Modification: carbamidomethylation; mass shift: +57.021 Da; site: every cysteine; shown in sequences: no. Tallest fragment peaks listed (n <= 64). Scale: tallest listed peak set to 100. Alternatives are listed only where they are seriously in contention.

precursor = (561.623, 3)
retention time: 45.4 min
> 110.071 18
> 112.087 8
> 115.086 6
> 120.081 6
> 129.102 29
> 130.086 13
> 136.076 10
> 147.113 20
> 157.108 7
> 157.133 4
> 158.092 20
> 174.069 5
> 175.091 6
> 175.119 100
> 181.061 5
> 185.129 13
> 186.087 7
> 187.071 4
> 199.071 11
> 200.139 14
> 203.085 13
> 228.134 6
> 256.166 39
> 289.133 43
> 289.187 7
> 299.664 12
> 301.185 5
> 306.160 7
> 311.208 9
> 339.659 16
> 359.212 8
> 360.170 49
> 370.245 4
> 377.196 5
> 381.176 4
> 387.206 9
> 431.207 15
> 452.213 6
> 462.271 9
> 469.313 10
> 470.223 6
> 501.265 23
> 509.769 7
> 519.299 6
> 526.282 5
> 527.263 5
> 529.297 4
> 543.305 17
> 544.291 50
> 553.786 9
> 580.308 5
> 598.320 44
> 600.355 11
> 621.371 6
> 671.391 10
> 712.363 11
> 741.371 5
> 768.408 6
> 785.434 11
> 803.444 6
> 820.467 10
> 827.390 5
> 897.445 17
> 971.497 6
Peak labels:
598.32  y6
129.10  y1-H2O
501.27  y5
147.11  y1
200.14  y2-H2O
130.09  y1-NH3
299.66  y6++
712.36  y7
785.43  b7
600.36  b5
469.31  b4
671.39  b6
289.19  y3
971.50  b9
768.41  b7-NH3
452.21  int. PPDAA
580.31  y6-H2O
827.39  y8
381.18  int. PPDA
370.25  b3
Putative peptide: KLQVMANADNPPDAAK (0.99)
PTMs: none; Molecular formula: C71H119N21O24S; Share of listed intensity explained: 29%; Bond coverage: 11 of 15; From protein: Pyruvate, phosphate dikinase (GQ588_03370, A0A857DGC1); Position in protein: 532-547; Protein's organism: Dehalobacter restrictus; Stretches of unproven order: K1-Q3, P12-D13

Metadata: The sample comes from Dehalobacter restrictus. Digestion of the proteins employed trypsin. MS instrument: Orbitrap Exploris 480 | fragmentation: HCD.